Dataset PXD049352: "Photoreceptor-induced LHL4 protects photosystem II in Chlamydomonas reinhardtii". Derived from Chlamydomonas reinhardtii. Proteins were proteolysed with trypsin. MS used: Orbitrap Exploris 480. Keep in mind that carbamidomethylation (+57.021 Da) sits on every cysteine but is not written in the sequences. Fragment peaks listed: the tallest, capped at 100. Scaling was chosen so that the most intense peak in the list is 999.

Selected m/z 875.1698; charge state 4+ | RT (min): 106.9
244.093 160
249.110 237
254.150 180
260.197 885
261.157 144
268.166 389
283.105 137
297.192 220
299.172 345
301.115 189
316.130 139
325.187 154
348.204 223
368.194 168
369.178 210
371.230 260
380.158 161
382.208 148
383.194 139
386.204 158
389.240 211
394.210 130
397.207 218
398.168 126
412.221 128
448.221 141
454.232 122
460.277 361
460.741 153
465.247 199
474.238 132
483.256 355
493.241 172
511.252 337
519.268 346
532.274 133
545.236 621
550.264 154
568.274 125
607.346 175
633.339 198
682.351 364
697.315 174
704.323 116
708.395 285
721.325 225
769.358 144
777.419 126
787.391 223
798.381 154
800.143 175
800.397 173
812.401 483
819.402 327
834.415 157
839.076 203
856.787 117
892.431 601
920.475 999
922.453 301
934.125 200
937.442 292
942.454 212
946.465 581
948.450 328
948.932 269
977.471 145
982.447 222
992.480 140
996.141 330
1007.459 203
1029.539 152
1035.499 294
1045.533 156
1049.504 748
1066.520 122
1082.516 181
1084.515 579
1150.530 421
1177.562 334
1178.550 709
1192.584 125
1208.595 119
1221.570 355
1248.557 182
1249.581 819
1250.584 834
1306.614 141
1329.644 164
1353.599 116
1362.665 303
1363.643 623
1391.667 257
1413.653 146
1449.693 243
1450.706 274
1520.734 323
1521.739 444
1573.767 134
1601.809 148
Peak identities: 920.48 = y8 | 260.20 = y2 | 545.24 = int(PGGAFD) | 1150.53 = y10 | 268.17 = int(GPL) | 460.28 = y4 | 1221.57 = y11 | 1035.50 = y9 | 708.40 = y6 | 948.93 = b20^2 | 371.23 = y3-H2O | 1391.67 = y13 | 348.20 = int(PLH) | 389.24 = y3 | 1082.52 = b23^2 | 607.35 = y5 | 493.24 = b6-NH3 | 380.16 = b5-NH3 | 325.19 = int(GGPL) | 550.26 = b7-NH3 | 460.74 = y8^2 | 1601.81 = y15 | 383.19 = int(GLDP) | 283.11 = b4-NH3
Sequence: ANGGPLGEGLDPLHPGGAFDPLGLADDPDTFAELK and an aluminium ion in place of three protons (+23.958 Da), position not fixed by the fragments
Estimated probability: 0.40